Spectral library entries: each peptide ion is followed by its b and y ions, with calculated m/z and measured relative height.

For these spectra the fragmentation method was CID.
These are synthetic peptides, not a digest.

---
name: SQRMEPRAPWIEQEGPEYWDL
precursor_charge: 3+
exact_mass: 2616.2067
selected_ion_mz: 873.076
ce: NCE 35
peaks:
  1093.0103: 1000  # b18^2
  1011.4785: 540  # b17^2
  1186.0498: 540  # b19^2
  676.8483: 350  # b11^2
  805.3988: 320  # b13^2
  741.3695: 270  # b12^2
  898.4308: 270  # b15^2
  729.3348: 160  # b6
  620.3062: 130  # b10^2
  1243.5634: 120  # b20^2
  822.3668: 100  # y6
  993.4733: 80  # y16^2
  1008.4309: 80  # y8
  1265.5321: 80  # y10
  433.2082: 70  # y3
  1136.4895: 70  # y9
  632.2820: 60  # b5
  478.7402: 50  # b8^2
  596.2715: 40  # y4
  443.2216: 30  # b7^2
  879.3883: 30  # y7
  946.9572: 30  # b16^2
  725.3141: 20  # y5
  956.4731: 20  # b8
  1053.5259: 20  # b9
  1057.9945: 20  # y17^2
  1123.5148: 20  # y18^2
  1201.5653: 20  # y19^2
  1378.6161: 20  # y11